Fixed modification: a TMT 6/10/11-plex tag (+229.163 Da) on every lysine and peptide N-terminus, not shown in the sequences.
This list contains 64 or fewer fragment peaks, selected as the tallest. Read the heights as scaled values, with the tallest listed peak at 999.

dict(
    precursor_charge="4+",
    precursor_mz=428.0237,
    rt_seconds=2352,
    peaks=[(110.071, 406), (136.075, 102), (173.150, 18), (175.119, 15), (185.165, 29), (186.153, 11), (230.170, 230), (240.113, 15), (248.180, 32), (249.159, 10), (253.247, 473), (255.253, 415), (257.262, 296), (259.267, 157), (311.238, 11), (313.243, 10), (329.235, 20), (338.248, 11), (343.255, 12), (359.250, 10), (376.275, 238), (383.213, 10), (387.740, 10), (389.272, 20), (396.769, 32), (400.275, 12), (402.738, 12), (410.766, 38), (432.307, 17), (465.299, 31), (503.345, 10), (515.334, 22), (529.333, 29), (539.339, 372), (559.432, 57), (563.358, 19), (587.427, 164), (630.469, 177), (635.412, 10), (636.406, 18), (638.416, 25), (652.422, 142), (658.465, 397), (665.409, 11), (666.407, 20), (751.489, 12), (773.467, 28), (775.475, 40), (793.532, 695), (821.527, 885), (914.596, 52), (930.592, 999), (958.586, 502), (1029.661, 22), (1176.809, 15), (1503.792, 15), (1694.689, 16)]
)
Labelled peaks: {"y1 +K": 376.28, "y2 +Y": 539.34, "y3 +L": 652.42, "y4 +V": 751.49, "b1 +K": 587.43, "b2 +A": 658.47, "b3 +Y": 821.53, "b4 +H": 958.59, "b5^2 +V": 529.33, "y1-NH3": 359.25, "a1": 559.43, "a2": 630.47, "a3": 793.53, "a4": 930.59, "imm(H)": 110.07, "imm(Y)": 136.08, "cleaved tag": 230.17}
Rank 1: KAYHVLYK
Certainty: near certain, 99%
Modified residues: only the fixed ones | Chemical formula: C74[13C]12H136N15[15N]3O17 | Monoisotopic mass: 1708.0644 Da | Bond coverage: 7 of 7 | From protein: Annexin (KIW84_022274, A0A9D4YC37) | Position in protein: 123-130

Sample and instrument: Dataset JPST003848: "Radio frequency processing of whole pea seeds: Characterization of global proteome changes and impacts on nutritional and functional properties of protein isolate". The sample under study is from Lathyrus oleraceus subsp. oleraceus. Experimental condition: material: seed protein isolate. Digestion was done with trypsin. MS used: Q Exactive.